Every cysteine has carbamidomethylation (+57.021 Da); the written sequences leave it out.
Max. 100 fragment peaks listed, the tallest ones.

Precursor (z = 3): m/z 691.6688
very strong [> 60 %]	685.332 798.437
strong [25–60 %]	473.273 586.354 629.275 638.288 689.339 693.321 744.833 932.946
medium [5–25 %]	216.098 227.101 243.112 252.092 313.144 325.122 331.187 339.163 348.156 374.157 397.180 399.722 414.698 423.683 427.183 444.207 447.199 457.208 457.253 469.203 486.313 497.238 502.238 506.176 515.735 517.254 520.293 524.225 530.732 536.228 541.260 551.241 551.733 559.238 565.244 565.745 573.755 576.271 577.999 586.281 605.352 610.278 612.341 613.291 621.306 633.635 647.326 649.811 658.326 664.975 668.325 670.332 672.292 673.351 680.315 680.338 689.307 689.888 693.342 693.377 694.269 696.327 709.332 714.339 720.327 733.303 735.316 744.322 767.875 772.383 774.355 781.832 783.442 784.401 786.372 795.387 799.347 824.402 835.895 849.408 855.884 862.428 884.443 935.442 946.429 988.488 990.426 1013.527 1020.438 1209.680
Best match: AHTQHSGHGFSQPDLPAASK, very likely, 90%
Precursor mass error: +1.0 ppm
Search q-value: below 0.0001
Neutral mass: 2071.985 Da
What each peak is: 399.722 y8 2+, 457.208 b9 2+, 473.273 y5, 530.732 b10 2+, 565.244 b11-H2O 2+, 565.745 b11-NH3 2+, 586.354 y6, 629.275 b12-H2O 2+, 638.288 b12 2+, 735.316 b14-H2O 2+, 744.322 b14 2+, 798.437 y8, 849.408 b16 2+, 932.946 y18 2+, 1013.527 y10

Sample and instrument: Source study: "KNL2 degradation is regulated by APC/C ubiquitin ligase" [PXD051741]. The sample originates from Arabidopsis thaliana. Sample details: extract: IgG bead affinity purification, in-gel tryptic digest. Cleaved with trypsin. Which instrument? maXis.